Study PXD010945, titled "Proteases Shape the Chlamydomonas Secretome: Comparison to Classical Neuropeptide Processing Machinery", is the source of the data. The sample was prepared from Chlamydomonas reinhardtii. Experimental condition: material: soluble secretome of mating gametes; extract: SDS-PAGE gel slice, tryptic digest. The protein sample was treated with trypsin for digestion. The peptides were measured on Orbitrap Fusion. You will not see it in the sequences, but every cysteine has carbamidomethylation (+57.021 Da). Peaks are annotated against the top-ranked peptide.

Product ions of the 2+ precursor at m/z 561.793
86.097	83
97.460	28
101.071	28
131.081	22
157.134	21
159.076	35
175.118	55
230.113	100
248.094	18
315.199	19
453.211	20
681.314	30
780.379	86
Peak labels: 175.12 y1; 453.21 y3; 681.31 y5; 780.38 y6; 159.08 b2; 230.11 b3; 131.08 a2; 86.10 Imm-L/I
Ranking:
1. SAAIVLDYDR, 99%
PTMs: none; Chemical formula: C49H79N13O17; Explained intensity: 79%; Cleavages seen: 6 of 9; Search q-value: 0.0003; Taxon: Chlamydomonas reinhardtii; Neutral mass: 1121.571 Da; Stretches of unproven order: S1-A2, L6-D7, Y8-D9